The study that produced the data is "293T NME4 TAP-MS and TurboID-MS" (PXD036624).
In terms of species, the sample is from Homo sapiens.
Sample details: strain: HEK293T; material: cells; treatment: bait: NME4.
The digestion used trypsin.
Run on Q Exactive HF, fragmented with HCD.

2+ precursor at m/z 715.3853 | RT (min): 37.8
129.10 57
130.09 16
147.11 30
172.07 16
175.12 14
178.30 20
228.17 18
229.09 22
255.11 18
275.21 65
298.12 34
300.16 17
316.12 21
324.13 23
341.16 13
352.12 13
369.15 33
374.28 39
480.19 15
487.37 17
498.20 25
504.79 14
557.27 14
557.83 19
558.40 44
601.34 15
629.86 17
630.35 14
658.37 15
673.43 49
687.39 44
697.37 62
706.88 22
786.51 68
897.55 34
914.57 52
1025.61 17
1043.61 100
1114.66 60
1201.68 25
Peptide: GGGGSAEQLDALVKK, probability 99%
Elemental formula: C60H104N18O22
Monoisotopic mass: 1428.7573 Da
Error: -0.8 ppm
Intensity explained: 78%
Cleavages seen: 13 of 14
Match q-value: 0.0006
Protein match: Glutaredoxin-related protein 5, mitochondrial (GLRX5, Q86SX6)
Species: Homo sapiens
Specificity: one end was not made by the enzyme
Residues whose order the peaks leave open: none
Annotation: y1-H2O (129.10), y1-NH3 (130.09), y1 (147.11), b3 (172.07), VK internal (228.17), b4 (229.09), y2 (275.21), b5-H2O (298.12), LDA internal (300.16), b5 (316.12), b6-H2O (369.15), y3 (374.28), y4 (487.37), b7-H2O (498.20), y10++ (557.83), y5 (558.40), y11++ (601.34), y12++ (629.86), y13++ (658.37), y6 (673.43), prec-NH3++ (706.88), y7 (786.51), y8-NH3 (897.55), y8 (914.57), y9-H2O (1025.61), y9 (1043.61), y10 (1114.66), y11 (1201.68)